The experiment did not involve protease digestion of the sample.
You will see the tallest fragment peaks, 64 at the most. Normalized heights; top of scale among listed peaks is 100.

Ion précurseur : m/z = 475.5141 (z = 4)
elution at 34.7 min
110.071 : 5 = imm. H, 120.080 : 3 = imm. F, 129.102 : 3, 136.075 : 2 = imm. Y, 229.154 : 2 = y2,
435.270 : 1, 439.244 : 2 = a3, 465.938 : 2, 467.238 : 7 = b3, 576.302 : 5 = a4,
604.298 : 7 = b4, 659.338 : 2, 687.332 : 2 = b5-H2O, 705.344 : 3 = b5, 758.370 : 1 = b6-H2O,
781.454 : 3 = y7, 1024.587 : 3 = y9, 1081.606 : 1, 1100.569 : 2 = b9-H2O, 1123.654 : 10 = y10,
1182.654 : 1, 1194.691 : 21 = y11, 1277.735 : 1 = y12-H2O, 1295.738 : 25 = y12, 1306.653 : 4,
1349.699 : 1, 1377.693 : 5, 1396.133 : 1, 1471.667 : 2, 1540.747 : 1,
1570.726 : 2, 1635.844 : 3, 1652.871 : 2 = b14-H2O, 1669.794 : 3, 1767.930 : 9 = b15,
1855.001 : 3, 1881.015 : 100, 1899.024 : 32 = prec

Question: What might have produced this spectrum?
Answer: RYFHTAVSRPGLREPL (99%)

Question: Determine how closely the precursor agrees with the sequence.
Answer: Taking 475.5142 as the calculated m/z, the error equals -0.1 ppm.

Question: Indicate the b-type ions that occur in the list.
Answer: b3, b4, b5 and b15.